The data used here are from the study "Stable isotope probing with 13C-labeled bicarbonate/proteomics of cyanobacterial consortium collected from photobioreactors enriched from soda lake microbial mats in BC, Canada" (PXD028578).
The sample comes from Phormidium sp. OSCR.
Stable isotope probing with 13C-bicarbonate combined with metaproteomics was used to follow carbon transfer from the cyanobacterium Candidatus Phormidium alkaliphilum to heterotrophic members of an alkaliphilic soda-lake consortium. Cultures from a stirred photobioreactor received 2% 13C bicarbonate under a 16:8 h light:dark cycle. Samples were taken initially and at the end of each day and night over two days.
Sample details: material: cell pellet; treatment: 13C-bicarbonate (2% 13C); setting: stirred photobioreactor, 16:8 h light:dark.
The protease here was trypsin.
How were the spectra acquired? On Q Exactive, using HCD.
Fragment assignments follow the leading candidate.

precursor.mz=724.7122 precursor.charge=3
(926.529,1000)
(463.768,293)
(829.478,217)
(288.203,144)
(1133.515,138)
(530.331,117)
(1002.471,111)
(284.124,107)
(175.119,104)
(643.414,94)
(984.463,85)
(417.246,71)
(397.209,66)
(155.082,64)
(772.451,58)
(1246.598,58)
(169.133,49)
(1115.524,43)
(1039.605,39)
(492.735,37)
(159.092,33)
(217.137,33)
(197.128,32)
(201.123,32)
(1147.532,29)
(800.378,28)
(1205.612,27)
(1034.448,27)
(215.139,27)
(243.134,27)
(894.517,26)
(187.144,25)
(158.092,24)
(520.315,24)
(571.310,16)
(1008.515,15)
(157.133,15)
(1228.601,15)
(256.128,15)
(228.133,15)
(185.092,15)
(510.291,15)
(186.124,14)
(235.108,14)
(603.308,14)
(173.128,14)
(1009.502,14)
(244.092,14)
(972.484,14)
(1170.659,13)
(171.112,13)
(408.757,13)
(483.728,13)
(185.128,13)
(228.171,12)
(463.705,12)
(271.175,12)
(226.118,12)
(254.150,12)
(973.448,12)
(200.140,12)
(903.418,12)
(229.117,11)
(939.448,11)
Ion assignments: y1 = 175.119, y2 = 288.203, y3 = 417.246, y4 = 530.331, y5 = 643.414, y6 = 772.451, y7 = 829.478, y8 = 926.529, y8++ = 463.768, y9++ = 520.315, y10 = 1170.659, b2 = 228.171, b5 = 571.310, b8 = 800.378, b10 = 1002.471, b11 = 1133.515, b12 = 1246.598, y1-NH3 = 158.092, y2-NH3 = 271.175, b10-H2O = 984.463, b10-H2O++ = 492.735, internal PG = 155.082, internal ID-CO = 201.123, internal EL-CO = 215.139, internal ID = 229.117, internal EL = 243.134, internal PGE = 284.124, internal LPGE = 397.209, internal PGELI = 510.291
Best hit: VKIDDGGDTTMLPGELIELR [99%]
Precursor mass error: +0.2 ppm; Matched intensity: 81%; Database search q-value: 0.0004; Observed mass: 2171.115 Da; Stretches of unproven order: V1-K2, I3-D5, G6-D8